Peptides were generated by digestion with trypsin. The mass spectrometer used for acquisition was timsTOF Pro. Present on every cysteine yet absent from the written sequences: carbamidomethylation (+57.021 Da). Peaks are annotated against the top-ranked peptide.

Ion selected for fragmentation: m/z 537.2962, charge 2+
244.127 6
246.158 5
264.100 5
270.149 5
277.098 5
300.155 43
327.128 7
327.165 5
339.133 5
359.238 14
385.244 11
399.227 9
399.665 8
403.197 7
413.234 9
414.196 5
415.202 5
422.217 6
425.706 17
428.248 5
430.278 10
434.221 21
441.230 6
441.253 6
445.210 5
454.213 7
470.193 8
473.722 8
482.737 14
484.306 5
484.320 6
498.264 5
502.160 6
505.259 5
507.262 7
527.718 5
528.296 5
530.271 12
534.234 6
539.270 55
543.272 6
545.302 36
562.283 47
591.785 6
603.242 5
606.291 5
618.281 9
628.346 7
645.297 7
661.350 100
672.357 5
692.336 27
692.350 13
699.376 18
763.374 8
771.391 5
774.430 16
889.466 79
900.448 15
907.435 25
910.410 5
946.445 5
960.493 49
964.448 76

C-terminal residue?
K, that is, lysine.

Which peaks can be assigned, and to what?
y4 434.221 | y5 +A 505.259 | y6 +G 562.283 | y7 +V 661.350 | y8 +I 774.430 | y9 +D 889.466 | y10 +A 960.493 | b3 +IAD 300.155 | b4 +I 413.234 | y5-H2O^2+ 244.127 | a4 385.244 | p-H2O^2+ 528.296

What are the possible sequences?
  IADIVGASEAK, probability 99%